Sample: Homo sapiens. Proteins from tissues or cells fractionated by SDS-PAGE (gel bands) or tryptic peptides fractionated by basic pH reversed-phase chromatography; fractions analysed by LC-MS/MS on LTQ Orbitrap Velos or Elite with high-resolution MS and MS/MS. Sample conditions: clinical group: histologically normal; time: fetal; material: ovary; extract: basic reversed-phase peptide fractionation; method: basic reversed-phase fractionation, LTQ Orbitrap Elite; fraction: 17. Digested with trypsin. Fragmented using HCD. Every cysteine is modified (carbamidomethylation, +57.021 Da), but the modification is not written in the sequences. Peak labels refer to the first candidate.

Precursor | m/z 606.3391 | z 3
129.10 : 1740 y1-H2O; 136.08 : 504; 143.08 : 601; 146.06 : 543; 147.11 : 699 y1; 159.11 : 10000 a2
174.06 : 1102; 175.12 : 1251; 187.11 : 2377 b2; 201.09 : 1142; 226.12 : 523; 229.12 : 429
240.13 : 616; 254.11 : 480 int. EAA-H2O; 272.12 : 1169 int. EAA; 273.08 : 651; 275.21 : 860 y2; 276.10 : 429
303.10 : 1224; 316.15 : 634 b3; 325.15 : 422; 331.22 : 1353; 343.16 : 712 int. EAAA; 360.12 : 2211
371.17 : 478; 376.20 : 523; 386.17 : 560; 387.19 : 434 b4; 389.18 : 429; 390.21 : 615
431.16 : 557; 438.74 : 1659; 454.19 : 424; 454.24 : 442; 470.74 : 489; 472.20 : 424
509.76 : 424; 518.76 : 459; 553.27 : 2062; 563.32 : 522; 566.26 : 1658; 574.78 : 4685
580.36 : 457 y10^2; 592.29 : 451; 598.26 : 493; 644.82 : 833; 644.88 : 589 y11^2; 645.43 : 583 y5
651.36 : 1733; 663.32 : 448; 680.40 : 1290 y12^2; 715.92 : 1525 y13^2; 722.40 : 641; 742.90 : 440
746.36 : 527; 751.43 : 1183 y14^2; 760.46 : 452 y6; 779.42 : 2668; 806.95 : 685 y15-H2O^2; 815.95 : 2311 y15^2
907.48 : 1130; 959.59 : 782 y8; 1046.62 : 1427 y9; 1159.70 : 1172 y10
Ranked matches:
- SVEAAAELSAKDLKEKK [confident, 99%]
Formula: C78H137N21O28
Mass error: +0.7 ppm
Intensity explained: 45%
Cleavages seen: 12 of 16
Protein: Parathymosin (PTMS, P20962)
Taxon: Homo sapiens
Residues the ladder does not order: S1-V2, A10-K11, L13-E15